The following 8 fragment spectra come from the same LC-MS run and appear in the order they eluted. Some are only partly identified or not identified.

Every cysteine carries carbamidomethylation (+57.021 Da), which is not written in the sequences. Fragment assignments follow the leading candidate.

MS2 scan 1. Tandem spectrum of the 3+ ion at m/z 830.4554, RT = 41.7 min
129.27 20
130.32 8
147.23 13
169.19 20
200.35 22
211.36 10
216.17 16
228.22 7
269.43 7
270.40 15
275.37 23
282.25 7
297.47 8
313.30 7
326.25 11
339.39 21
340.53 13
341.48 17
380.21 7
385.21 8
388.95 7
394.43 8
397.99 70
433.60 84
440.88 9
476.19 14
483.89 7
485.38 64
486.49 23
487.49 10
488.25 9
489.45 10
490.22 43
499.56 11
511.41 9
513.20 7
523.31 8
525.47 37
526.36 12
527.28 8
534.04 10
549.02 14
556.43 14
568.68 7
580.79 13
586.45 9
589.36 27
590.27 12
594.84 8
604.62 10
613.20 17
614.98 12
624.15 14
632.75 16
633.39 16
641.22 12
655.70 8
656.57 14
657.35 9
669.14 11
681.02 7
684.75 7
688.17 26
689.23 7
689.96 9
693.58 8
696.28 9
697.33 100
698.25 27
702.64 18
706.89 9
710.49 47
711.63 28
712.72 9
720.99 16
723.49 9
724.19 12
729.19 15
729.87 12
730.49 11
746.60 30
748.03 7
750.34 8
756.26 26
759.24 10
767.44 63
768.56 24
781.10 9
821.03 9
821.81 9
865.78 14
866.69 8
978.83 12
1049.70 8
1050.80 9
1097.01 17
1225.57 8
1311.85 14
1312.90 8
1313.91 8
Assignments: 147.23 is y1 | 275.37 is y2 | 485.38 is y4 | 556.43 is y5 | 710.49 is y7 | 767.44 is y8 | 499.56 is y10++ | 549.02 is y11++ | 1311.85 is y13 | 656.57 is y13++ | 756.26 is y15++ | 684.75 is y21+++ | 270.40 is b5++ | 397.99 is b8++ | 433.60 is b9++ | 490.22 is b10++ | 1049.70 is b11 | 525.47 is b11++ | 589.36 is b12++ | 632.75 is b13++ | 746.60 is b15++ | 693.58 is y7-NH3 | 750.34 is y8-NH3 | 313.30 is a3 | 613.20 is y12++ or y6 | 697.33 is b7 or b14++ | 486.49 is y4 iso1 | 711.63 is y7 iso1 | 768.56 is y8 iso1 | 1312.90 is y13 iso1
Assignment: SPRPTSAPAIAQSQVTEGPGAPIKK as its M+1 isotope (0.80); alternatively SPRPTSAPAIAQSQ[Deamidated]VTEGPGAPIKK (0.10); alternatively other (0.10)
Source protein: Protein 4.1 (Epb41, P48193)

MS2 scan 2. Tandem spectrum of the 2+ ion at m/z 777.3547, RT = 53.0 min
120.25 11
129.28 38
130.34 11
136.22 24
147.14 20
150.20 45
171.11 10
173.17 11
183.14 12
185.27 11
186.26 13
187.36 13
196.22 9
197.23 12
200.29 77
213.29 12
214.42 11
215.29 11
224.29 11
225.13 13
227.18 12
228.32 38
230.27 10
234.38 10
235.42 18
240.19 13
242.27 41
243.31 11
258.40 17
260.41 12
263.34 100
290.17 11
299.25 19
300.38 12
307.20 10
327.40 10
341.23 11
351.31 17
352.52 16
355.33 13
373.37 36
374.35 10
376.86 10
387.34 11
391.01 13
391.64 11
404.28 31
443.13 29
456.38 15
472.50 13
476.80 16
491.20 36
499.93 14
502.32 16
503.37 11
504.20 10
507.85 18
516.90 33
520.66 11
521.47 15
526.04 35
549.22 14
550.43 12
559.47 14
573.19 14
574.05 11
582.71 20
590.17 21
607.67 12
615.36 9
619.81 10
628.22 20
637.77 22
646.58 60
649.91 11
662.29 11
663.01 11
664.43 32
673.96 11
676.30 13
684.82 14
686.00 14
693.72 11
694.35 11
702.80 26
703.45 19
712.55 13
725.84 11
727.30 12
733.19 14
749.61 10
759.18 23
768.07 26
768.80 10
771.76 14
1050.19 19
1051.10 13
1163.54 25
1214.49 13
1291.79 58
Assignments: 150.20 is y1 | 263.34 is y2 | 258.40 is b2 | 387.34 is b3 | 502.32 is b4 | 559.47 is b5 | 526.04 is b10++ | 1163.54 is b11 | 1291.79 is b12 | 373.37 is y3-H2O | 240.19 is b2-H2O | 230.27 is a2 | 646.58 is b6 or b12++ | 768.80 is parent-H2O++ | 374.35 is y3-H2O iso1
Assignment: KEEDGSSSTEIQLM (0.99)
Molecular formula: C62H104N16O28S
Source protein: Interphotoreceptor matrix proteoglycan 1 (Impg1, Q8R1W8)

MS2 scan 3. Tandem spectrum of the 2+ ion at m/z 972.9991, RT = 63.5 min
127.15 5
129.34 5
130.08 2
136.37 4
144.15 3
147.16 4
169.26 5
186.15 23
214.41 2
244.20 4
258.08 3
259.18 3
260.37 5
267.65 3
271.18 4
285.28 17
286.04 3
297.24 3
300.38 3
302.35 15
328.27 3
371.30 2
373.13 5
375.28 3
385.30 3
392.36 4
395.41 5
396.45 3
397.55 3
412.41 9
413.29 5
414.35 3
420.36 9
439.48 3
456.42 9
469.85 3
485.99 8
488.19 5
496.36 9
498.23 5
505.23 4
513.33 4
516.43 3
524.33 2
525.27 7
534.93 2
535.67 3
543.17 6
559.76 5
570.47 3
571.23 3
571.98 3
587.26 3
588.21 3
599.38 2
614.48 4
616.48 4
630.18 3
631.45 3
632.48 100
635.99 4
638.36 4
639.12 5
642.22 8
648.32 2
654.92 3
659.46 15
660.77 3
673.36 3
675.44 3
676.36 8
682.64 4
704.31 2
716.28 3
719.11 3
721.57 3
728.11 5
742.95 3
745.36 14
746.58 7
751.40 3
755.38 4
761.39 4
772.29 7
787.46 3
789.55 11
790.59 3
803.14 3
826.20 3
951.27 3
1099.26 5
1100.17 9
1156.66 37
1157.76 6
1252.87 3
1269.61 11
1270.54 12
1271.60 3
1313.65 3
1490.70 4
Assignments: 147.16 is y1 | 260.37 is y2 | 420.36 is y3 | 632.48 is y5 | 745.36 is y6 | 1156.66 is y10 | 1269.61 is y11 | 186.15 is b2 | 285.28 is b3 | 456.42 is b4 | 513.33 is b5 | 676.36 is b6 | 789.55 is b7 | 1313.65 is b12 | 614.48 is y5-H2O | 169.26 is b2-NH3 | 439.48 is b4-NH3 | 496.36 is b5-NH3 | 659.46 is b6-NH3 | 790.59 is b7 iso1 | 1157.76 is y10 iso1
Assignment: ANVK[Carbamyl]GYLGPEQLPDCLK (0.90)
Molecular formula: C85H137N23O27S
Source protein: Malate dehydrogenase, mitochondrial (Mdh2, P08249)

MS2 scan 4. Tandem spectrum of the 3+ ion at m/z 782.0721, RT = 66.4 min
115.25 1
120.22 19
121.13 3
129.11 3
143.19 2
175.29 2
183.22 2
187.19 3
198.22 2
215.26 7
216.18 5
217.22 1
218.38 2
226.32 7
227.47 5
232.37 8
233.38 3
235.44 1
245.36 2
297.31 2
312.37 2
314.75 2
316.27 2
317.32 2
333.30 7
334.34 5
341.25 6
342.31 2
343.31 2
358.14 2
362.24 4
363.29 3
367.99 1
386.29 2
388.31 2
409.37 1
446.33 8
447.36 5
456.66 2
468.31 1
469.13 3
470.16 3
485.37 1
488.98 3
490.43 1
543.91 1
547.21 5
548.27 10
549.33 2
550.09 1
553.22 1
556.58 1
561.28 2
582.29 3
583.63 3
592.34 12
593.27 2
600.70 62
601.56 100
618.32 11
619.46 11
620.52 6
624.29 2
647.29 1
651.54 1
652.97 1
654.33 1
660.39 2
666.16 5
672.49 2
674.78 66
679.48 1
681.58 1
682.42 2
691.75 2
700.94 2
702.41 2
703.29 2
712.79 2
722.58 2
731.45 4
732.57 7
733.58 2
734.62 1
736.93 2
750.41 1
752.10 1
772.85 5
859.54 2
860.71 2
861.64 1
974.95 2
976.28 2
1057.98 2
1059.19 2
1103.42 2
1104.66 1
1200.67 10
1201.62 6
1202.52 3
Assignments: 446.33 is y4
Assignment: GAVSAVQQELDKESGALVDEVAK as its M+1 isotope (0.65); alternatively other (0.35)

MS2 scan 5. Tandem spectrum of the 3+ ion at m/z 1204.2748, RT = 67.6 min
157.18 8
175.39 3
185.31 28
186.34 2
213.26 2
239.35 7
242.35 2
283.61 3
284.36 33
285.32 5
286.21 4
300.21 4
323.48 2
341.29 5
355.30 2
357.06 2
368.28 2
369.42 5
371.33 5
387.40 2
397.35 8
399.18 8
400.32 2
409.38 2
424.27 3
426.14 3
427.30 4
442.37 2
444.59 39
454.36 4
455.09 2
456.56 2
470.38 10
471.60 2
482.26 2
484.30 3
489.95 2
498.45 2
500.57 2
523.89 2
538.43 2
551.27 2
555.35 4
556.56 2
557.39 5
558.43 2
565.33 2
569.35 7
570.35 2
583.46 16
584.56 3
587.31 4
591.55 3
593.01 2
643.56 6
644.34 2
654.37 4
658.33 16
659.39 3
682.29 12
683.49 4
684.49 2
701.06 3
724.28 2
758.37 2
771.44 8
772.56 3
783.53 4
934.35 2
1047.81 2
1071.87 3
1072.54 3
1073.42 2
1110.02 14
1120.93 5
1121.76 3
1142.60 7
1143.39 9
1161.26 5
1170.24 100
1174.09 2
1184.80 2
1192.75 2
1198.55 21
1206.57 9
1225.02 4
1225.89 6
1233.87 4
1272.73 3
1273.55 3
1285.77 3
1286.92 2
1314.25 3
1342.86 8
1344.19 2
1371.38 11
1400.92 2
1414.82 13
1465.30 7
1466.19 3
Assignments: 175.39 is y1 | 444.59 is y4 | 557.39 is y5 | 658.33 is y6 | 771.44 is y7 | 1047.81 is y9 | 1184.80 is y10 | 1285.77 is y11 | 1170.24 is y20++ | 1314.25 is y22++ | 1342.86 is y23++ | 1371.38 is y24++ | 1414.82 is y25++ | 1465.30 is y26++ | 1110.02 is y30+++ | 185.31 is b2 | 284.36 is b3 | 397.35 is b4 | 454.36 is b5 | 583.46 is b6 | 682.29 is b7 | 783.53 is b8 | 1272.73 is b13 | 157.18 is a2 or y1-H2O | 1198.55 is parent-H2O+++ | 558.43 is y5 iso1 | 584.56 is b6 iso1 | 659.39 is y6 iso1 | 683.49 is b7 iso1 | 772.56 is y7 iso1 | 1273.55 is b13 iso1 | 1286.92 is y11 iso1
Assignment: ALVIGEVTSGGCQPPQ[Deamidated]TYHVDDTHLYITIPTAR (0.70); alternatively ALVIGEVTSGGCQ[Deamidated]PPQTYHVDDTHLYITIPTAR (0.10); alternatively other (0.20)

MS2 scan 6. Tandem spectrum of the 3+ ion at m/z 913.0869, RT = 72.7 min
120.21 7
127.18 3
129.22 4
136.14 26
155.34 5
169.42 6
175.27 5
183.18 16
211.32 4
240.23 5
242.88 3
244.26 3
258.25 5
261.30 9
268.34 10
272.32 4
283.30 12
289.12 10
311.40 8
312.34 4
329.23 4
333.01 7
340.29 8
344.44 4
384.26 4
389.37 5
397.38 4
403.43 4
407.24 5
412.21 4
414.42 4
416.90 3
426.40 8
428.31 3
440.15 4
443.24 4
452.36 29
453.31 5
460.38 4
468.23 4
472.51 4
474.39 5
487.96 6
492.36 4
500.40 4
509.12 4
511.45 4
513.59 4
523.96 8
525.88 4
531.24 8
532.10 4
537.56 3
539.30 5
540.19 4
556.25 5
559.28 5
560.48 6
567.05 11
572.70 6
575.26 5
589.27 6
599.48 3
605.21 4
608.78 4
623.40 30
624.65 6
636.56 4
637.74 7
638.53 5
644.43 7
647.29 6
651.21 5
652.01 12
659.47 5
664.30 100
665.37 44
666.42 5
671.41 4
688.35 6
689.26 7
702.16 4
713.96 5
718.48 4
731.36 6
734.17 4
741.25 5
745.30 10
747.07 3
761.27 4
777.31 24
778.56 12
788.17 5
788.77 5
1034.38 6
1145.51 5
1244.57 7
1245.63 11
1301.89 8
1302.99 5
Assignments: 289.12 is y2 | 452.36 is y3 | 567.05 is y4 | 664.30 is y5 | 777.31 is y6 | 1034.38 is y8 | 1244.57 is y10 | 1301.89 is y11 | 589.27 is b4 | 283.30 is a2 | 120.21 is immonium F | 136.14 is immonium Y | 665.37 is y5 iso1 | 1302.99 is y11 iso1
Assignment: YFYDQCPAVAGYGPIEQLPDYNR as its M+1 isotope (0.70); alternatively YFYDQ[Deamidated]CPAVAGYGPIEQLPDYNR (0.15)
Source protein: Cytochrome b-c1 complex subunit 1, mitochondrial (Uqcrc1, Q9CZ13)

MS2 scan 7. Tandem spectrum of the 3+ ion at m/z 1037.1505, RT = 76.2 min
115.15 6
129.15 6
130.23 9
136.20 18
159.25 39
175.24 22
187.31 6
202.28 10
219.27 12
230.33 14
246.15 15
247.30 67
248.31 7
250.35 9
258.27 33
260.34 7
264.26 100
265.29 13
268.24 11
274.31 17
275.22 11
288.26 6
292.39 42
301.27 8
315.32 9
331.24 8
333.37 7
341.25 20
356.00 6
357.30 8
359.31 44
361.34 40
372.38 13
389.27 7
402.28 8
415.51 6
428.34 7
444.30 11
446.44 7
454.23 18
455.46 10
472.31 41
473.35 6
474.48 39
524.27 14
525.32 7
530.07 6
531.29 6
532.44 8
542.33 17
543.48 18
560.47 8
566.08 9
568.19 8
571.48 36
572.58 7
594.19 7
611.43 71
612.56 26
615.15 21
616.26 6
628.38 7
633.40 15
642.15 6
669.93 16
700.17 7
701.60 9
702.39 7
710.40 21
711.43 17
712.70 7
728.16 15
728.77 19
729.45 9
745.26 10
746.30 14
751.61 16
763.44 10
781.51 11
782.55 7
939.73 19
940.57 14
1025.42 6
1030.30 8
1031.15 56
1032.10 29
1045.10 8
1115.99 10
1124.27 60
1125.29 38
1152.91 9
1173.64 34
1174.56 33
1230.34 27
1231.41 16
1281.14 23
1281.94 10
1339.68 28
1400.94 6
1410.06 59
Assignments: 175.24 is y1 | 361.34 is y2 | 474.48 is y3 | 611.43 is y4 | 710.40 is y5 | 356.00 is y5++ | 781.51 is y6 | 642.15 is y10++ | 1339.68 is y11 | 1281.14 is y21++ | 1410.06 is y23++ | 292.39 is b2 | 389.27 is b3 | 763.44 is b6 | 1400.94 is y23-H2O++ | 274.31 is b2-H2O | 531.29 is b4-H2O | 532.44 is b4-NH3 | 633.40 is b5-NH3 | 264.26 is a2 | 1031.15 is parent-H2O+++ | 136.20 is immonium Y | 159.25 is immonium W | 612.56 is y4 iso1 | 782.55 is y6 iso1
Assignment: QYPCTLVGTWNTWYGEQDQ[Deamidated]AVHLWR (0.55); alternatively QYPCTLVGTWNTWYGEQDQAVHLWR as its M+1 isotope (0.20); alternatively QYPCTLVGTWNTWYGEQ[Deamidated]DQAVHLWR (0.15)
Source protein: Protein NipSnap homolog 2 (Nipsnap2, O55126)

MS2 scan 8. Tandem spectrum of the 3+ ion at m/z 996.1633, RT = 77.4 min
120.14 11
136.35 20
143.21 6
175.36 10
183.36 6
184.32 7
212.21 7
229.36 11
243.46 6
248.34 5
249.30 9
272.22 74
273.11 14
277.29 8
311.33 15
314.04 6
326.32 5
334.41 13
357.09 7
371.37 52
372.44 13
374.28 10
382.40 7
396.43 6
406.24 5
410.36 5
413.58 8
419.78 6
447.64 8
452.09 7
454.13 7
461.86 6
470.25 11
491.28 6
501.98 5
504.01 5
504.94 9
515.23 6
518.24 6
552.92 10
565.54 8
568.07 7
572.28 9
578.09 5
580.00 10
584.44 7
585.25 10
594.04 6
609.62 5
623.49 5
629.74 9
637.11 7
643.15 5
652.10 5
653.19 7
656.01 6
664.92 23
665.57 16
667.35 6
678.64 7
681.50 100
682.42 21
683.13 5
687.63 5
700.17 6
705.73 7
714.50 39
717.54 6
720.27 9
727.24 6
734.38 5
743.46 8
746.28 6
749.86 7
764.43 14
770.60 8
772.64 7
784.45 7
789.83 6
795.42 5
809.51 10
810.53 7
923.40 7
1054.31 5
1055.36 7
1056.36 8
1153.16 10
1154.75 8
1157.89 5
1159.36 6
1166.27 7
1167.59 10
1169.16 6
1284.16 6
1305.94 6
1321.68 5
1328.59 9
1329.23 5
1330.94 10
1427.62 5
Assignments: 175.36 is y1 | 272.22 is y2 | 371.37 is y3 | 470.25 is y4 | 681.50 is y6 | 809.51 is y7 | 1167.59 is y10 | 1330.94 is y11 | 334.41 is b3 | 1328.59 is b12 | 664.92 is b12++ | 1427.62 is b13 | 714.50 is b13++ | 1153.16 is b20++ | 143.21 is a2 | 136.35 is immonium Y | 372.44 is y3 iso1 | 682.42 is y6 iso1
Assignment: AVYLGELSHDQDVVEYIMNQPNVVPR as its M+1 isotope (0.90)
Molecular formula: C132H205N35O42S
Source protein: UDP-glucose:glycoprotein glucosyltransferase 1 (Uggt1, Q6P5E4)

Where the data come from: The study covers Homo sapiens and Mus musculus. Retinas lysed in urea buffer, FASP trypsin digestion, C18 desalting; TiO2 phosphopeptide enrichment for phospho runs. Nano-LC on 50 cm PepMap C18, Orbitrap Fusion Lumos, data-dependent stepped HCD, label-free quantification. The sample: genotype: Abca4-/-Rdh8-/- double knockout; material: retina. enzyme=trypsin. How were the spectra acquired? On Orbitrap Fusion Lumos, using HCD. Low-resolution MS/MS; allow 0.5 m/z on fragment masses.